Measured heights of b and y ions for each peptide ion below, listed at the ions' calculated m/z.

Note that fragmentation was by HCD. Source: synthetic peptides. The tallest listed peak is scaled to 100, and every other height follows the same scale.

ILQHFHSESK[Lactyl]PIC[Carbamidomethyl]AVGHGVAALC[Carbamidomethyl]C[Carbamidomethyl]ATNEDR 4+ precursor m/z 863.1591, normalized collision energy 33
BEGIN PEAKS
1279.643; 32% "b10"
1079.527; 28% "b9"
992.495; 10% "b8"
863.452; 100% "b7"
776.420; 15% "b6"
745.394; 8% "b12++"
705.316; 48% "y6"
640.325; 19% "b10++"
639.361; 14% "b5"
634.279; 42% "y5"
540.267; 9% "b9++"
533.231; 18% "y4"
496.751; 10% "b8++"
290.146; 13% "y2"
227.175; 7% "b2"
175.119; 30% "y1"
END PEAKS

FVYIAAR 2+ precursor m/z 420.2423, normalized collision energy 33
BEGIN PEAKS
692.409; 5% "y6"
593.341; 41% "y5"
430.277; 19% "y4"
317.193; 20% "y3"
247.144; 8% "b2"
246.156; 4% "y2"
175.119; 100% "y1"
END PEAKS

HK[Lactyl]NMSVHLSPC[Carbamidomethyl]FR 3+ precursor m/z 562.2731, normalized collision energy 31
BEGIN PEAKS
1106.541; 1% "b9"
1019.509; 1% "b8"
906.425; 8% "b7"
769.366; 83% "b6"
670.298; 21% "b5"
583.266; 20% "b4"
553.774; 20% "b9++"
551.777; 4% "y9++"
510.258; 13% "b8++"
482.218; 5% "y3"
458.727; 6% "y7++"
453.716; 100% "b7++"
452.225; 18% "b3"
385.187; 4% "b6++"
338.182; 34% "b2"
335.652; 5% "b5++"
322.187; 3% "y2"
175.119; 39% "y1"
END PEAKS

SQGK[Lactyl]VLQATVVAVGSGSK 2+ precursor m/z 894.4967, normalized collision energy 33
BEGIN PEAKS
1572.896; 10% "y16"
1515.874; 3% "y15"
1315.758; 43% "y14"
1216.690; 100% "y13"
1103.605; 59% "y12"
975.547; 64% "y11"
904.510; 40% "y10"
813.446; 4% "b7"
803.462; 18% "y9"
704.394; 41% "y8"
685.388; 9% "b6"
605.325; 66% "y7"
572.304; 25% "b5"
552.306; 5% "y12++"
534.288; 40% "y6"
473.235; 53% "b4"
435.220; 73% "y5"
378.198; 12% "y4"
291.166; 9% "y3"
273.119; 17% "b3"
234.145; 5% "y2"
216.098; 38% "b2"
147.113; 12% "y1"
END PEAKS